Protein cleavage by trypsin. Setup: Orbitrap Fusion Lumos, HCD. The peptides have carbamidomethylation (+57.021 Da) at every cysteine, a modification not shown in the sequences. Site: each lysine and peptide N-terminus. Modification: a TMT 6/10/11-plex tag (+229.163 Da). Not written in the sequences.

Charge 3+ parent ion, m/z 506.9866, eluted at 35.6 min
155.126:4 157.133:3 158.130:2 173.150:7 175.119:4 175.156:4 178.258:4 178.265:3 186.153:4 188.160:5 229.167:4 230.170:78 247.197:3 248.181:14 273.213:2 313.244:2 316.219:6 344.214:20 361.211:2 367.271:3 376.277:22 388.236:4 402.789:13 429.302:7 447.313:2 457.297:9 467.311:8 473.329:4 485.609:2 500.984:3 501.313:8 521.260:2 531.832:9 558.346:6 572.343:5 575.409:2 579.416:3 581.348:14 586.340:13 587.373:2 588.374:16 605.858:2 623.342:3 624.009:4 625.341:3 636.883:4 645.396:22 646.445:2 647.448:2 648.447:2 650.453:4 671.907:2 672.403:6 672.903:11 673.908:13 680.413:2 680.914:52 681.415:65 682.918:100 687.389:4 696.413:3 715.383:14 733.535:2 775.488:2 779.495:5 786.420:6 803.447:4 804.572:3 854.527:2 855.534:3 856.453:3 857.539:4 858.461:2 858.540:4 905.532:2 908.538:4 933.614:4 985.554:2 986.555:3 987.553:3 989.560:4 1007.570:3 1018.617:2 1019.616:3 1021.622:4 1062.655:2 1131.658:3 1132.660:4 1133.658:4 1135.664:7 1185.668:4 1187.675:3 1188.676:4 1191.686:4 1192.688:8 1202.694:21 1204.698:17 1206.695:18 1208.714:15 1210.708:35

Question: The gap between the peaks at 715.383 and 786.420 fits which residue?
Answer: The gap comes to 71.037. The residue that fits is alanine (A), residue mass 71.037.

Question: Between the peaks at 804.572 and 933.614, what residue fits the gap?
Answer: The interval measures 129.042 and matches glutamate (E), residue mass 129.043.

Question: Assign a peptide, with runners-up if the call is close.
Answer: NLEEAKK, 99%

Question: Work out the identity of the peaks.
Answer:
| m/z | ion |
|---|---|
| 230.170 | cleaved tag |
| 316.219 | a1 |
| 344.214 | b1 |
| 367.271 | y2^2+ |
| 376.277 | y1 |
| 402.789 | y3^2+ |
| 429.302 | a2 |
| 457.297 | b2 |
| 467.311 | y4^2+ |
| 500.984 | parent-18^3+ |
| 501.313 | parent-17^3+ |
| 531.832 | y5^2+ |
| 558.346 | a3 |
| 572.343 | b6^2+ |
| 586.340 | b3 |
| 588.374 | y6^2+ |
| 687.389 | a4 |
| 715.383 | b4 |
| 733.535 | y2 |
| 786.420 | b5 |
| 804.572 | y3 |
| 933.614 | y4 |
| 1062.655 | y5 |

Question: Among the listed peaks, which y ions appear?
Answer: y1, y2, y3, y4, y5 and y6.